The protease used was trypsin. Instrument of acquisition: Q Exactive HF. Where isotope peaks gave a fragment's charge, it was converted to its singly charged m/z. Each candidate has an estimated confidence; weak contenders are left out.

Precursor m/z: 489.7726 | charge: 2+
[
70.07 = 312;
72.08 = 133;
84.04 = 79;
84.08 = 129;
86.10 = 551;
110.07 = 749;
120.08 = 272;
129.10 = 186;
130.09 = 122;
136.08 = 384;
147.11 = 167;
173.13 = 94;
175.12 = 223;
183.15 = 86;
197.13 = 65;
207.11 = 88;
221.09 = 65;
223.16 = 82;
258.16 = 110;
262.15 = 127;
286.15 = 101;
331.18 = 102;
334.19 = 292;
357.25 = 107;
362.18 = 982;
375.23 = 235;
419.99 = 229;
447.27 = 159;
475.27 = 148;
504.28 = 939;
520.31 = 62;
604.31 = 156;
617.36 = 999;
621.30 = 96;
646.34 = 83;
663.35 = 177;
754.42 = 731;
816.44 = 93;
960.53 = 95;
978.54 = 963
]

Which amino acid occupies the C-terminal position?
It is arginine (R).

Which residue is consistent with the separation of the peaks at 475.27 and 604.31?
Gap 129.04: glutamate (E), residue mass 129.04.

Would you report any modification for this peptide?
Yes. Mods: cyclisation to pyroglutamate on the N-terminus.

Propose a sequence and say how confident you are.
[Gln->pyro-Glu]-QLHIEISR (0.99)

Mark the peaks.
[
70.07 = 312 n/a;
72.08 = 133 n/a;
84.04 = 79 a1;
84.08 = 129 n/a;
86.10 = 551 L/I immonium;
110.07 = 749 H immonium;
120.08 = 272 n/a;
129.10 = 186 n/a;
130.09 = 122 n/a;
136.08 = 384 n/a;
147.11 = 167 n/a;
173.13 = 94 n/a;
175.12 = 223 y1;
183.15 = 86 n/a;
197.13 = 65 a2;
207.11 = 88 b2-H2O;
221.09 = 65 n/a;
223.16 = 82 n/a;
258.16 = 110 n/a;
262.15 = 127 y2;
286.15 = 101 n/a;
331.18 = 102 n/a;
334.19 = 292 a3;
357.25 = 107 n/a;
362.18 = 982 b3;
375.23 = 235 y3;
419.99 = 229 n/a;
447.27 = 159 a4;
475.27 = 148 b4;
504.28 = 939 y4;
520.31 = 62 n/a;
604.31 = 156 b5;
617.36 = 999 y5;
621.30 = 96 n/a;
646.34 = 83 n/a;
663.35 = 177 n/a;
754.42 = 731 y6;
816.44 = 93 n/a;
960.53 = 95 n/a;
978.54 = 963 precursor
]

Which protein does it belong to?
PEFG-CTERM sorting domain-containing protein (NVIE_028320, A0A060HUJ1), residues 181 to 188.

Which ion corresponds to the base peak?
At m/z 617.36 the ion is y5, which denotes the last 5 residues (IEISR), charge 1+.

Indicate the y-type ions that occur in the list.
y1, y2, y3, y4, y5 and y6.